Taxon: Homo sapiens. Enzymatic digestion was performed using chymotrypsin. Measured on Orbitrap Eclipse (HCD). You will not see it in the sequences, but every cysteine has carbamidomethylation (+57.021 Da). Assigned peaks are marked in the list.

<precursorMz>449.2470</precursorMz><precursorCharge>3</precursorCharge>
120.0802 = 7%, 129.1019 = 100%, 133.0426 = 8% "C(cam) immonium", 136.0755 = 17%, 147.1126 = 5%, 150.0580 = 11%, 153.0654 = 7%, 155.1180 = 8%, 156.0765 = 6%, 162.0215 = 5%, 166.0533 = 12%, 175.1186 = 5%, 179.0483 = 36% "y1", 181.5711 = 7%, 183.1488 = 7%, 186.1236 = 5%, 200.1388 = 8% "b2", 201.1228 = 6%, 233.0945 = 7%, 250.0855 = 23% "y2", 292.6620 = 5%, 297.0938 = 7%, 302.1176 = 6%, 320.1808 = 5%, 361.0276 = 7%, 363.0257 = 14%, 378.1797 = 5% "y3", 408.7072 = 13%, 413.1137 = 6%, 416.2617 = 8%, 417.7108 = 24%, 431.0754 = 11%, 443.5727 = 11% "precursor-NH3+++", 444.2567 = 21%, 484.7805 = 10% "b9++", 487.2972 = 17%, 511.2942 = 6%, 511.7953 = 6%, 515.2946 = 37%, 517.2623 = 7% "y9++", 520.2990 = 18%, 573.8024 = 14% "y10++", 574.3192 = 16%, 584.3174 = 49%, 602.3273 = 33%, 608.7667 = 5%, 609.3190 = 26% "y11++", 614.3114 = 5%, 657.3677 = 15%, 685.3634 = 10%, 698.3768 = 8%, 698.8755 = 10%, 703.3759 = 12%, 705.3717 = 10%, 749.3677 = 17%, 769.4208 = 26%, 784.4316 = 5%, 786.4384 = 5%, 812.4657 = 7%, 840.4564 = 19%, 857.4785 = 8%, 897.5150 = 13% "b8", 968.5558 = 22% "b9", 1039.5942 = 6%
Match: KALGRLEEAKAC
Confidence in the match: firm
Could also be: none close
Elemental formula: C56H100N18O18S; Calculated mass: 1344.7184 Da; Mass error: +0.6 ppm; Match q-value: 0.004; From protein: UDP-N-acetylglucosamine--peptide N-acetylglucosaminyltransferase 110 kDa subunit (OGT, O15294); Location: 168-179; Organism: Homo sapiens; Termini: one end was not made by the enzyme; Residues whose order the peaks leave open: G4-E8